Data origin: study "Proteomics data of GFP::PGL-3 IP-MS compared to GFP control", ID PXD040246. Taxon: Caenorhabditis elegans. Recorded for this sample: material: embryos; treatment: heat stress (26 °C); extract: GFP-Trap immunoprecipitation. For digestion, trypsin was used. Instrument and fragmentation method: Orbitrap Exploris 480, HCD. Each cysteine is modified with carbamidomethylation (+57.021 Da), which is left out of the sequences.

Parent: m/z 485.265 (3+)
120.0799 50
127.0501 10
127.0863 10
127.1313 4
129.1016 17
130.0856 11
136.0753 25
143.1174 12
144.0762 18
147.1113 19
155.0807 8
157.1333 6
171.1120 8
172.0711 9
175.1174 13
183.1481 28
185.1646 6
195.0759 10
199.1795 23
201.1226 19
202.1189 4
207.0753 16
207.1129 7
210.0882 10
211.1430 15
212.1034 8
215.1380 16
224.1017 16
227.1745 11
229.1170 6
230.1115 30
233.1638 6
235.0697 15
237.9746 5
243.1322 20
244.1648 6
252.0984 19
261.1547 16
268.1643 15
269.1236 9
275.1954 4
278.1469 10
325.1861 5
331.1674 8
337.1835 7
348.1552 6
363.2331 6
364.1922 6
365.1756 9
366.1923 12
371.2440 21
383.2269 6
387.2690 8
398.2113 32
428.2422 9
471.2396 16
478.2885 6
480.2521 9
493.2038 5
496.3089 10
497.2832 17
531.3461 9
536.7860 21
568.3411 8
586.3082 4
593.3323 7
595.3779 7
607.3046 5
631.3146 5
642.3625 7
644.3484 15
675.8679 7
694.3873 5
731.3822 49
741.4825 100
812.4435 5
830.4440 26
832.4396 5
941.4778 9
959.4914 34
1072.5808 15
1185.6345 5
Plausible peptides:
#1 NGPLIEVSFVHNK (confidence 0.99)
Modifications: none; Formula: C66H104N18O19; Monoisotopic mass: 1452.7725 Da; Cleavages seen: 11 of 12; Source protein: 4Fe-4S ferredoxin-type domain-containing protein (cid-1, Q09409); Measured neutral mass: 1452.773 Da; Stretches of unproven order: N1-G2
Explained peaks:
- y1, 147.1113
- y2, 261.1547
- y3, 398.2113
- y4, 497.2832
- y5, 644.3484
- y6, 731.3822
- y6^2+, 366.1923
- y7, 830.4440
- y8, 959.4914
- y8^2+, 480.2521
- y9, 1072.5808
- y9^2+, 536.7860
- y10^2+, 593.3323
- y11^3+, 428.2422
- b2, 172.0711
- b3, 269.1236
- y1-18, 129.1016
- y1-17, 130.0856
- y7-18, 812.4435
- y8-18, 941.4778
- y8-18^2+, 471.2396
- b3-17, 252.0984
- b4-18, 364.1922
- b4-17, 365.1756
- b6-17, 607.3046
- a2, 144.0762
- int(GPL), 268.1643
- Imm-F, 120.0799